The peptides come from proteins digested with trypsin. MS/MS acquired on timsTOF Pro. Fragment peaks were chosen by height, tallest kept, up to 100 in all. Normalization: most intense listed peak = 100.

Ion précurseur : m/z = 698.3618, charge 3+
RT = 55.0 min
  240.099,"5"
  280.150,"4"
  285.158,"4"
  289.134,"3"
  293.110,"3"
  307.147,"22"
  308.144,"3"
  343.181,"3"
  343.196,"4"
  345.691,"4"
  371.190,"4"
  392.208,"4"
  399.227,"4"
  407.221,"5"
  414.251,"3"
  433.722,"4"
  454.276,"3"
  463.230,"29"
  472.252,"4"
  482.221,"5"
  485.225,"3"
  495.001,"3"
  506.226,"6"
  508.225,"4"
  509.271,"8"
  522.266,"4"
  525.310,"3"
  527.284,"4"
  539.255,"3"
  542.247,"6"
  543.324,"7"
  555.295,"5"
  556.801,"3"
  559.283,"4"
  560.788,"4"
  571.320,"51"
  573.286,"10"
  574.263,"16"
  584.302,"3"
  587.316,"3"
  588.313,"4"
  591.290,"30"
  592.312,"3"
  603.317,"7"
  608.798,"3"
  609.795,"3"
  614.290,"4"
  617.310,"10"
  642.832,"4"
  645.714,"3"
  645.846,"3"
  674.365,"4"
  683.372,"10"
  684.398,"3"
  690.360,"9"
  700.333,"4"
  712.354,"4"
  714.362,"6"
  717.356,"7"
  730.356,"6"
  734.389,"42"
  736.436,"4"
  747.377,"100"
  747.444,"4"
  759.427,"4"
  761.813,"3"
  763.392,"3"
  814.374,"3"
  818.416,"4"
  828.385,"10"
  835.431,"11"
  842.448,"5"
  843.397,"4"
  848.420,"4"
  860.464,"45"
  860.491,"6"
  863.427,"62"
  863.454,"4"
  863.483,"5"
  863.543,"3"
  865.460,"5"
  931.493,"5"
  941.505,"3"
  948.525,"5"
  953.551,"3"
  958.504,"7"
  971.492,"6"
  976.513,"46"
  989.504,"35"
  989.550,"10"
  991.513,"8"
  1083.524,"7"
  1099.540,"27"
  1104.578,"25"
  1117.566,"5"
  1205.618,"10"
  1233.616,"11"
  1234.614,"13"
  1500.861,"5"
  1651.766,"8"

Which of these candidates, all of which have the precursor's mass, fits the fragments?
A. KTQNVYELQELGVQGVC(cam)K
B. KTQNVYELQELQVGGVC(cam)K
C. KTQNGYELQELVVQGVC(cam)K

A

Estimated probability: 0.99
Matched peaks: int. GVQ = 285.16, y2-H2O = 289.13, y2 = 307.15, int. ELQ = 371.19, int. ELGV = 399.23, y4 = 463.23, b4 = 472.25, int. NVYE = 506.23, a5 = 543.32, y10^2+ = 559.28, b5 = 571.32, y5-NH3 = 574.26, y5 = 591.29, b10-NH3^2+ = 608.80, b10^2+ = 617.31, y6 = 690.36, b6-NH3 = 717.36, y7-NH3 = 730.36, b6 = 734.39, y7 = 747.38, b15-H2O^2+ = 835.43, y8 = 860.46, b7 = 863.43, b8-H2O = 958.50, y9-H2O = 971.49, b8 = 976.51, y9 = 989.50, y10-H2O = 1099.54, b9 = 1104.58, y10 = 1117.57, a10 = 1205.62, b10 = 1233.62, b10 isotope = 1234.61